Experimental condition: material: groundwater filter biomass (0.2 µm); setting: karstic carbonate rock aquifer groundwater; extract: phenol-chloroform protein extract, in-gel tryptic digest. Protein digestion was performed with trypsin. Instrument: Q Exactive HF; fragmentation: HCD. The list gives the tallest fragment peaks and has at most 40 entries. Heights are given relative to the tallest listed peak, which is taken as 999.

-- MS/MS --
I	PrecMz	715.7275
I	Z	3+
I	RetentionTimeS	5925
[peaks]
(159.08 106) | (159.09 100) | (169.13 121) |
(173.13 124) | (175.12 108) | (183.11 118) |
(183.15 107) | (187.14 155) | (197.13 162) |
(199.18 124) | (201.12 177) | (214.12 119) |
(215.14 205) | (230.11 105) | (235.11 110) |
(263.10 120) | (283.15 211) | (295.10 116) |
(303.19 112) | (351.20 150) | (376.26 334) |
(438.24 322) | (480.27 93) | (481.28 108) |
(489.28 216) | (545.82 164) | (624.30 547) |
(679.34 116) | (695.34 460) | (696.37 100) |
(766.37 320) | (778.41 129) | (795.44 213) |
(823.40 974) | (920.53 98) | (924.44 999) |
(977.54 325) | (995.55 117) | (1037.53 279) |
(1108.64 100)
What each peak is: nothing assigned
Best match: no reliable match
Observed mass: 2144.161 Da